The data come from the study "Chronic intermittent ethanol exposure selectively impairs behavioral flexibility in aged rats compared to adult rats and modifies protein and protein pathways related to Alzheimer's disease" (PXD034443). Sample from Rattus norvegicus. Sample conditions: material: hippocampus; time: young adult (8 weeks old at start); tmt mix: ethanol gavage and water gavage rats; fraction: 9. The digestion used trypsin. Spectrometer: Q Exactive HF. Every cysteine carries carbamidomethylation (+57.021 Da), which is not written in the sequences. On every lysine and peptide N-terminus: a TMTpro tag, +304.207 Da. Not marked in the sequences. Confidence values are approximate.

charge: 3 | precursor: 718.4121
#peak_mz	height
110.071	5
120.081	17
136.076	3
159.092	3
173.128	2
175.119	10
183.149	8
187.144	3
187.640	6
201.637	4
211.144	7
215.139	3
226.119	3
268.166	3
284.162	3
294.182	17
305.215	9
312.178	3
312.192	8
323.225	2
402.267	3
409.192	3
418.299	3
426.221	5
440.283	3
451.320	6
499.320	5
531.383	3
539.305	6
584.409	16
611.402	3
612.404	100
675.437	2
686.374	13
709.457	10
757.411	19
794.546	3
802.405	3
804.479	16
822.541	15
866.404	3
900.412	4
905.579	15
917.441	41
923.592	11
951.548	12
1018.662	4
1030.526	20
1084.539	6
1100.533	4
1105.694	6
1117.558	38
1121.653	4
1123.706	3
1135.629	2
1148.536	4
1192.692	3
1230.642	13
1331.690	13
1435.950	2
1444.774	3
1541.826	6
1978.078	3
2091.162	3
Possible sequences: {"PPLPLTLSLCAFLNHR": 0.99}
PTMs: only the fixed ones
Elemental formula: C93[13C]7H162N24[15N]2O24S
Calculated monoisotopic mass: 2152.2152 Da
Precursor error: -0.3 ppm
Matched intensity: 81%
Cleavages seen: 15 of 15
Protein match: Mitochondrial import receptor subunit TOM40 homolog (Tomm40, Q75Q40)
Cleavage: one end was not made by the enzyme
Fragment annotation:
  612.40 b3
  917.44 y7
  1117.56 y9
  1030.53 y8
  757.41 y6
  294.18 int(PLT-H2O)
  120.08 immonium F
  584.41 a3
  822.54 b5
  905.58 b6-H2O
  1331.69 y11
  686.37 y5
  1230.64 y10
  923.59 b6
  709.46 b4
  175.12 y1
  305.22 tag ion
  312.19 int(PLT)
  183.15 int(PL-CO)
  211.14 int(PL)
  1105.69 b8-H2O
  1541.83 y13
  539.31 y4
  499.32 b2
  110.07 immonium H
  426.22 y3
  900.41 y7-NH3
  1100.53 y9-NH3
  1018.66 b7-H2O
  1123.71 b8
  1444.77 y12
  312.18 y2
  794.55 a5
  187.14 int(LT-CO)
  215.14 int(LT)
  402.27 b1
  409.19 y3-NH3